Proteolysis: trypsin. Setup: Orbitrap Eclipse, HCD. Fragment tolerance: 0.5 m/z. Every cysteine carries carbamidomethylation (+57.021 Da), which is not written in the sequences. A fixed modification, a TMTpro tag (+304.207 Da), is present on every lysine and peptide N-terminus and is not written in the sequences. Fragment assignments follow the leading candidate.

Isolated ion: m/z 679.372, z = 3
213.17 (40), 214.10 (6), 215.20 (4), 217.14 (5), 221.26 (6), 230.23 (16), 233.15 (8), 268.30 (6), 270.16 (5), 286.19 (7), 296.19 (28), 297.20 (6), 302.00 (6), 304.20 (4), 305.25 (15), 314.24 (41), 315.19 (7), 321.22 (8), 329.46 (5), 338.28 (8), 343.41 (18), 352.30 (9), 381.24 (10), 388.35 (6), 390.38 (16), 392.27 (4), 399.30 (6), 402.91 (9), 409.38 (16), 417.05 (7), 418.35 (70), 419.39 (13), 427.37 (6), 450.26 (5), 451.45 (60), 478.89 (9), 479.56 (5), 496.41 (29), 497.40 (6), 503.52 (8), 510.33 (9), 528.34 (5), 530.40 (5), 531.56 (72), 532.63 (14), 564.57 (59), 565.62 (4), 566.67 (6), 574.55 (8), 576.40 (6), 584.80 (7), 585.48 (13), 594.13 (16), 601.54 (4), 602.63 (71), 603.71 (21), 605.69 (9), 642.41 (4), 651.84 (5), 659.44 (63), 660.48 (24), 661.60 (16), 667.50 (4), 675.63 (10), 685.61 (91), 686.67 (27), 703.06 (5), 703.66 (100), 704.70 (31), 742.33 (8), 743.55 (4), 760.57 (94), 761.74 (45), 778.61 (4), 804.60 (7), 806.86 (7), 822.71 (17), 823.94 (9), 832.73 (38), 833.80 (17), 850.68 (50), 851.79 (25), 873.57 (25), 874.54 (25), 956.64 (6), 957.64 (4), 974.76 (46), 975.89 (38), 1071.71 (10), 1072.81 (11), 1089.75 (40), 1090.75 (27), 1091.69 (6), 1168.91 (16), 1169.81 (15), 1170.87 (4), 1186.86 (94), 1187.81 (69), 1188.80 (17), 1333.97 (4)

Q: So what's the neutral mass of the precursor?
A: In daltons, 2035.094, from (m/z − 1.00728) × 3.

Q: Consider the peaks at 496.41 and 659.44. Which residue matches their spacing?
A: Peak-to-peak difference 163.03; matches tyrosine (Y), residue mass 163.06.

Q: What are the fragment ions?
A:
338.28: y_2
409.38: y_3
496.41: y_4
659.44: y_5
760.57: y_6
873.57: y_7
974.76: y_8
1089.75: y_9
1186.86: y_10
594.13: y_10^2+
667.50: y_11^2+
418.35: b_1
531.56: b_2
602.63: b_3
703.66: b_4
850.68: b_5
956.64: y_8-H2O
478.89: y_8-H2O^2+
1071.71: y_9-H2O
685.61: b_4-H2O
832.73: b_5-H2O
390.38: a_1
503.52: a_2
574.55: a_3
675.63: a_4
822.71: a_5
419.39: b_1 isotope
497.40: y_4 isotope
532.63: b_2 isotope
603.71: b_3 isotope
660.48: y_5 isotope
686.67: b_4-H2O isotope
704.70: b_4 isotope
761.74: y_6 isotope
833.80: b_5-H2O isotope
851.79: b_5 isotope
1090.75: y_9 isotope
1187.81: y_10 isotope

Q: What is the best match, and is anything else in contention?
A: LIATFPDTLTYSAYR, firm, 99%